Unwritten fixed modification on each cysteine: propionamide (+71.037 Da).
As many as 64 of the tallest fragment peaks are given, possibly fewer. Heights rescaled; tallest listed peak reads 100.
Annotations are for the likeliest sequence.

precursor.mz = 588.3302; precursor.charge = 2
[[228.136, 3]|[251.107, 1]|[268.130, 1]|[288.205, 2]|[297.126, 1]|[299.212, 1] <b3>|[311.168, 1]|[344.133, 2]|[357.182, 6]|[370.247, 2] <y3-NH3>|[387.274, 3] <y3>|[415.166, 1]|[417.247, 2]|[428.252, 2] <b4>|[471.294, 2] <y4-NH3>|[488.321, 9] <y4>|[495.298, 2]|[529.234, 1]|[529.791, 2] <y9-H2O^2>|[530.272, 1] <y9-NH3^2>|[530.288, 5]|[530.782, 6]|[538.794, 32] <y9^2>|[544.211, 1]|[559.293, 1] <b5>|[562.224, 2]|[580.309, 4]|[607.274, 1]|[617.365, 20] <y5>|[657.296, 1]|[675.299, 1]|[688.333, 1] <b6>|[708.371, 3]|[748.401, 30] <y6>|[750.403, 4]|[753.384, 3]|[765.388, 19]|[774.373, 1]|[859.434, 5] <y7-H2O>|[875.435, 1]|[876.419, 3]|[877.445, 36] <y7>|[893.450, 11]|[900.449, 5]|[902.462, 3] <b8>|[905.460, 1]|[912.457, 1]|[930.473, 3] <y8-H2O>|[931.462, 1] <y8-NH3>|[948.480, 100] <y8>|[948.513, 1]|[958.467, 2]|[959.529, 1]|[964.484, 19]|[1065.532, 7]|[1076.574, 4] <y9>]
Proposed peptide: VKAEMETLVR
Match confidence: confident, 99%
Alternatives: none close
Mods: none; Elemental formula: C50H90N14O16S; Monoisotopic mass: 1174.6380 Da; Precursor error: +6.7 ppm; Intensity explained: 67%; Bonds covered: 8 of 9; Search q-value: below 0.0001; From protein: Dihydropyrimidinase-related protein 5 (DPYSL5, Q9BPU6); Observed mass: 1174.646 Da; Order not shown by the fragments: V9-R10

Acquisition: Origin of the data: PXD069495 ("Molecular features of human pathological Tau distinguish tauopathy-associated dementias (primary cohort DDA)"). Species of origin: Homo sapiens. The peptides result from digestion with trypsin. Instrument = timsTOF Pro.